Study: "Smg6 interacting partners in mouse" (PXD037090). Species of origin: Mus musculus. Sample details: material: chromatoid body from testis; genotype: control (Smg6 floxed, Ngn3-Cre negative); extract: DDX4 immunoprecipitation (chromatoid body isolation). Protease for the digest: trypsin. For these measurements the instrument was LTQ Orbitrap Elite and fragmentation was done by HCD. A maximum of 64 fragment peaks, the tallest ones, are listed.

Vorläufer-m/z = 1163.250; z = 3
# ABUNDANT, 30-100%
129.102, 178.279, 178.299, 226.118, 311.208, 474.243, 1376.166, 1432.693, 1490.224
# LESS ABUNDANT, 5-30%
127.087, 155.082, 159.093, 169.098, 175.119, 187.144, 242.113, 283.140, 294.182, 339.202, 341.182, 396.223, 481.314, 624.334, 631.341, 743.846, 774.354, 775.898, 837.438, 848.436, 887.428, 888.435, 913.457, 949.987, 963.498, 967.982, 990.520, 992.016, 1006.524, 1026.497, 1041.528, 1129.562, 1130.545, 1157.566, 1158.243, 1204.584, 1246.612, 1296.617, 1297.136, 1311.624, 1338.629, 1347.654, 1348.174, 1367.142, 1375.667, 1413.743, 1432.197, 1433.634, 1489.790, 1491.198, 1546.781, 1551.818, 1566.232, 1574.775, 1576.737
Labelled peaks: 175.119 is y_1, 474.243 is y_4, 774.354 is y_7, 887.428 is y_8, 1129.562 is y_10, 1413.743 is y_13, 775.898 is y_14^2, 963.498 is y_17^2, 992.016 is y_18^2, 1041.528 is y_19^2, 1297.136 is y_23^2, 1347.654 is y_24^2, 1376.166 is y_25^2, 1432.693 is y_26^2, 1490.224 is y_27^2, 1546.781 is y_28^2, 155.082 is b_2, 226.118 is b_3, 339.202 is b_4, 396.223 is b_5, 624.334 is b_7, 1246.612 is b_13, 1130.545 is b_22^2, 1338.629 is y_24-H2O^2, 1367.142 is y_25-H2O^2, 127.087 is a_2, 311.208 is a_4, 1157.566 is p-NH3^3, 169.098 is internal-PA, 888.435 is y_8 13C
Putative peptide: GPAIGIDLGTTYSC(cam)VGVFQ(deam)HGKVEIIANDQGNR
Probability: 0.90
Modifications: carbamidomethylation on C14 and deamidation on Q19
Formula: C151H239N43O50S
Calculated monoisotopic mass: 3486.7202 Da
Intensity explained: 52%
Observed mass: 3486.728 Da